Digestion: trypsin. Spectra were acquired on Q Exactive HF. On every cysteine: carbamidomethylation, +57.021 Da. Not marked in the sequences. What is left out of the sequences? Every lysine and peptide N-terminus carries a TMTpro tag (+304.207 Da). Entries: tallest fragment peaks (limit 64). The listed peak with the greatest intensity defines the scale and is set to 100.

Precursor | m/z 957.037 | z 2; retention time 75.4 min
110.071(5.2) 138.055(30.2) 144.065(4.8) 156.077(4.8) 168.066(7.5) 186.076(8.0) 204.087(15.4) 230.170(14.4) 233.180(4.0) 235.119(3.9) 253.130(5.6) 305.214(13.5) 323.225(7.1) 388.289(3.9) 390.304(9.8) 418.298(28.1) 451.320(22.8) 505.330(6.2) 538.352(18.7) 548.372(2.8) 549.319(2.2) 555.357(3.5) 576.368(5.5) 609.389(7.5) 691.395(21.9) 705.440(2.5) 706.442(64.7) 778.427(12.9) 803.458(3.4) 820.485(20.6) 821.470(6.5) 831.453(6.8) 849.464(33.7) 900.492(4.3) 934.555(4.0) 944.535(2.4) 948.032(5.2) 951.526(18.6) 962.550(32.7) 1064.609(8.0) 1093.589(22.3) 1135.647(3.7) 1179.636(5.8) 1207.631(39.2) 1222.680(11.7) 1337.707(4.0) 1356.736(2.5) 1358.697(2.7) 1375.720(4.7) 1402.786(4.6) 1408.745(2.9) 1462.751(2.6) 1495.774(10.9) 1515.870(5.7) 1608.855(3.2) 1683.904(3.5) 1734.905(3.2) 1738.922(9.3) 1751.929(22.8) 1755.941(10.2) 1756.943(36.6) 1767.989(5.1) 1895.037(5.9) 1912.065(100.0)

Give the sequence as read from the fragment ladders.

The precursor sits at m/z 957.037 with charge 2+, so the neutral mass is 1912.059 Da.

y ladder, starting at 19.018 for water plus a proton, read from the C-terminus:
y1 451.320: +432.302 = K(+304.21)
y2 538.352: +87.032 = S
y3 609.389: +71.037 = A
y4 706.442: +97.053 = P
y5 820.485: +114.043 = N
y6 951.526: +131.041 = M
y7 1064.609: +113.083 = L/I
y8 1135.647: +71.038 = A
y9 1222.680: +87.033 = S
y10 1337.707: +115.027 = D
y11 1408.745: +71.038 = A
y12 1495.774: +87.029 = S
What remains between the final y ion and the whole peptide (MH+)? 417.29 = L/I with the terminal +304.21

From the N-terminus, the b series, with one proton (1.007) as its origin:
b1 418.298: +417.291 = L/I with the terminal +304.21
b2 505.330: +87.032 = S
b3 576.368: +71.038 = A
b4 691.395: +115.027 = D
b5 778.427: +87.032 = S
b6 849.464: +71.037 = A
b7 962.550: +113.086 = L/I
b8 1093.589: +131.039 = M
b9 1207.631: +114.042 = N
b11 1375.720: +168.089 = a gap that fits A + P (order open)
b12 1462.751: +87.031 = S
Delta mass, final b ion to full peptide (MH+ minus water): 432.31 = K(+304.21)

The matched peptide is ISADSAIMNPASK, calculated mass 1912.058 Da. Caveat: nothing in these steps tells L from I.

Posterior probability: 99%
Peak labels: 451.32 is y1; 538.35 is y2; 609.39 is y3; 706.44 is y4; 820.49 is y5; 951.53 is y6; 1064.61 is y7; 1135.65 is y8; 1222.68 is y9; 1337.71 is y10; 1408.75 is y11; 1495.77 is y12; 418.30 is b1; 505.33 is b2; 576.37 is b3; 691.40 is b4; 778.43 is b5; 849.46 is b6; 962.55 is b7; 1093.59 is b8; 1207.63 is b9; 1375.72 is b11; 1462.75 is b12; 803.46 is y5-NH3; 831.45 is b6-H2O; 944.54 is b7-H2O; 1358.70 is b11-NH3; 390.30 is a1; 548.37 is a3; 821.47 is a6; 934.56 is a7; 1179.64 is a9; 948.03 is p-H2O++; 305.21 is whole tag